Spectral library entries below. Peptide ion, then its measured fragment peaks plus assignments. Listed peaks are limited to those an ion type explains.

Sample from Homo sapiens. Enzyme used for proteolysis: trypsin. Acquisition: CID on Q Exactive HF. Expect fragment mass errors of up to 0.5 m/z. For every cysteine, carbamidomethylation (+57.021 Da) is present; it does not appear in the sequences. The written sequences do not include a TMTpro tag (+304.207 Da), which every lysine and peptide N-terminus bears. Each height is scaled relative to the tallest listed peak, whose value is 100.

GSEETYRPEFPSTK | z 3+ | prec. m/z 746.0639
[451.28,46%] y1
[564.36,52%] b7++
[578.26,34%] b3
[579.26,15%] b3 iso1
[633.34,17%] y8++
[677.35,64%] b9++
[707.30,58%] b4
[708.36,20%] b4 iso1
[718.37,27%] y4-H2O
[736.53,100%] y4
[765.53,64%] y10++
[808.40,17%] b5
[829.94,46%] y11++
[883.48,58%] y5
[1109.62,40%] y7
[1110.69,22%] y7 iso1
Confidence: firm, 99%

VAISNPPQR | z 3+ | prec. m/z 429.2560
[249.27,55%] y4++
[294.71,35%] b3++
[306.32,22%] y5++
[329.28,35%] b4-H2O++
[338.32,29%] b4++
[349.84,25%] y6++
[383.18,6%] y3-NH3
[386.48,55%] b5-H2O++
[400.26,27%] y3
[401.22,5%] y3 iso1
[404.29,13%] b1
[406.36,4%] y7++
[423.49,18%] precursor-H2O+++
[475.33,48%] b2
[476.24,8%] b2 iso1
[497.25,100%] y4
[498.22,23%] y4 iso1
[588.42,46%] b3
[589.39,10%] b3 iso1
[611.33,14%] y5
[612.30,4%] y5 iso1
[657.41,10%] b4-H2O
[675.39,16%] b4
[676.42,4%] b4 iso1
[698.36,8%] y6
[789.46,17%] b5
[790.41,5%] b5 iso1
Confidence: firm, 99%